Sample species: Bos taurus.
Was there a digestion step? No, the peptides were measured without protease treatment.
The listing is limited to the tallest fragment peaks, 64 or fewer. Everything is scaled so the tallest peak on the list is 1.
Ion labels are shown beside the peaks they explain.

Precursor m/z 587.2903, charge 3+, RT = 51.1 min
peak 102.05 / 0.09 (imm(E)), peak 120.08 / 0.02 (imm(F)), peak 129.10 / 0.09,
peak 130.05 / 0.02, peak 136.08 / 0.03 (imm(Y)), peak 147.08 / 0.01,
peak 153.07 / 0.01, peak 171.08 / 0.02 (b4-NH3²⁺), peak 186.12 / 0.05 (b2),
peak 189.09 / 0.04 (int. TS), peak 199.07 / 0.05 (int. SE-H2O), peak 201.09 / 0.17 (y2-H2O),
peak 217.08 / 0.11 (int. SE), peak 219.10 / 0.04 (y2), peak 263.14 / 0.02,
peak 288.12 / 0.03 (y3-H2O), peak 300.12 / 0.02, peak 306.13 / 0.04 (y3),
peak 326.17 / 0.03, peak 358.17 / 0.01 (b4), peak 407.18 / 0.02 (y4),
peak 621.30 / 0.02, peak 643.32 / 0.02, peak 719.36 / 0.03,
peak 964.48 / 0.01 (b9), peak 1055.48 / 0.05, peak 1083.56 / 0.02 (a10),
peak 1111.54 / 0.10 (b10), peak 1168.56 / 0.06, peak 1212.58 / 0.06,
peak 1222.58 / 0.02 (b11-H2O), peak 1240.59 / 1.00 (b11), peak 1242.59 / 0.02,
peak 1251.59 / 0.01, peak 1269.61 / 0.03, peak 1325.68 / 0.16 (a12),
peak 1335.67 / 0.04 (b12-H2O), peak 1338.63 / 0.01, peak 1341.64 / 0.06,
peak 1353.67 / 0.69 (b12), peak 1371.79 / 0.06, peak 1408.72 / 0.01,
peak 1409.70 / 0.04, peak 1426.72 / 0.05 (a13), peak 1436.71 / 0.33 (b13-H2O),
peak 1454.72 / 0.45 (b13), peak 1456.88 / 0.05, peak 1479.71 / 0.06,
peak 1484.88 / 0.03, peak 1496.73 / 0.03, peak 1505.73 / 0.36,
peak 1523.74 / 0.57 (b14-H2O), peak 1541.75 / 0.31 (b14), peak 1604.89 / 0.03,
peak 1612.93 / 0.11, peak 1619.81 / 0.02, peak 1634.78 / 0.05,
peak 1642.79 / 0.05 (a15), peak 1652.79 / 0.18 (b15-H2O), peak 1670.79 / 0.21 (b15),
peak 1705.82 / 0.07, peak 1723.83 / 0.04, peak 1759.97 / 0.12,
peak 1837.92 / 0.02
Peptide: GKGDSSIRYFEITSEA (0.99)
Modified residues: none; Elemental formula: C76H118N20O28; Calculated mass: 1758.8424 Da; Error: +3.8 ppm; Share of listed intensity explained: 74%; Bond coverage: 9 of 15; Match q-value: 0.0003; Source protein: Coronin-1A (CORO1A, Q92176); Position in protein: 286-301; Observed mass: 1758.849 Da